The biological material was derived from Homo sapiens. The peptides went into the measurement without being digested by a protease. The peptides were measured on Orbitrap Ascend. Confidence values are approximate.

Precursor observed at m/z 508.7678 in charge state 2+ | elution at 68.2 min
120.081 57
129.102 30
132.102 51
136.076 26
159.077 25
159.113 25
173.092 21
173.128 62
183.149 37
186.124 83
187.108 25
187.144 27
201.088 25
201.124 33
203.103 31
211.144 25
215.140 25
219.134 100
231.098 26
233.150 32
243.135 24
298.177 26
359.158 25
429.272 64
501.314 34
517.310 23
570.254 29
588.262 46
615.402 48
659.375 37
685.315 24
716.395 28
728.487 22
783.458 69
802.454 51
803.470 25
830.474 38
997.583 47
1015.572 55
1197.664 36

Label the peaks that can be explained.
- y1 +L, 132.102
- y2 +S, 219.134
- y4 +PL, 429.272
- b2 +TE, 231.098
- b3 +Q, 359.158
- b5 +TQ, 588.262
- b6 +P, 685.315
- y2-H2O, 201.124
- b5-H2O, 570.254
- a2, 203.103
- PLS internal, 298.177

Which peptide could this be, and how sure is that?
TEQTQPLSL (98%)

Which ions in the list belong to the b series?
b2, b3, b5 and b6.

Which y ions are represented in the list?
y1, y2 and y4.